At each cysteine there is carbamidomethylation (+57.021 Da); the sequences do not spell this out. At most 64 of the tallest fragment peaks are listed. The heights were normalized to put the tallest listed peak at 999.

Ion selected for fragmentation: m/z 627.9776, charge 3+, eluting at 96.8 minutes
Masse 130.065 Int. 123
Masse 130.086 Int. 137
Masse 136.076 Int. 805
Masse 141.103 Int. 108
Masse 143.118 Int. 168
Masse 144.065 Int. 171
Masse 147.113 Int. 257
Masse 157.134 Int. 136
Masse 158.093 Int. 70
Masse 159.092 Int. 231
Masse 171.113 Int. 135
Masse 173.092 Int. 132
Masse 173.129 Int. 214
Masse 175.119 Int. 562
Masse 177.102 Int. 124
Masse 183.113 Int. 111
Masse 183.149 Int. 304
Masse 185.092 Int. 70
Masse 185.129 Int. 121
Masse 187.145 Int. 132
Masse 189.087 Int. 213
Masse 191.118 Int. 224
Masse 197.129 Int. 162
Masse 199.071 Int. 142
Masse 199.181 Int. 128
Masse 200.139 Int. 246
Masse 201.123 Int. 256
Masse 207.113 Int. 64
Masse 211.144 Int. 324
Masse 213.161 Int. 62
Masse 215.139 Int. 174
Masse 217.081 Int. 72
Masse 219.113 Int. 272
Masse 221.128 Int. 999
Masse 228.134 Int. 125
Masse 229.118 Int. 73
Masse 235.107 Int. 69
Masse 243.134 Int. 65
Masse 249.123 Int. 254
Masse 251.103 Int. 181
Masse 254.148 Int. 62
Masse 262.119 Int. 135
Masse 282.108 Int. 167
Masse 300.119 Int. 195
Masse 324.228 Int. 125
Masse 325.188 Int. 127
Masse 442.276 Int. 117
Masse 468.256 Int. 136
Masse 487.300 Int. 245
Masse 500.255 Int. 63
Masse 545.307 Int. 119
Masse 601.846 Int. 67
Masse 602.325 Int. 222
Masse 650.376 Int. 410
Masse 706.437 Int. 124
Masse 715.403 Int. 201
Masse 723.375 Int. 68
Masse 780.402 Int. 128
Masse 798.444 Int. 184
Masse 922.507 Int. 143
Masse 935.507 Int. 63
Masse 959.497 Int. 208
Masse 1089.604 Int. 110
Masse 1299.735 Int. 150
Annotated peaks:
158.093 → y1-NH3
175.119 → y1
189.087 → a2
199.071 → b2-H2O
217.081 → b2
300.119 → b3-H2O
468.256 → y9-CH4SO++
487.300 → y5
500.255 → y9++
602.325 → y6
715.403 → y7
798.444 → y8-CH4SO
935.507 → y9-CH4SO
Peptide: DTTALSFFHM[Oxidation]LN[Deamidated]GAALR
Conf.: 90%
Modifications: oxidation on M10 and deamidation on N12 | Molecular formula: C83H128N22O26S | Theoretical neutral mass: 1880.9091 Da | Mass error: +1.0 ppm | Matched intensity: 20% | Protein: Leucine-rich PPR motif-containing protein, mitochondrial (LRPPRC, P42704) | Location: 783-799 | Protein's organism: Homo sapiens | Observed mass: 1880.911 Da

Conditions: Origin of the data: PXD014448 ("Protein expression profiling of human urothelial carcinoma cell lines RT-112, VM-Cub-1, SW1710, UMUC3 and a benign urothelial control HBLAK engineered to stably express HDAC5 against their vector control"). The sample derives from Homo sapiens. Sample details: strain: VM-CUB-1; material: cultured cells; genotype: HDAC5 overexpression (lentiviral); health: urothelial carcinoma; medium: DMEM GlutaMAX with 10% fetal calf serum. Digestion enzyme: trypsin. How were the spectra acquired? On Q Exactive, using HCD.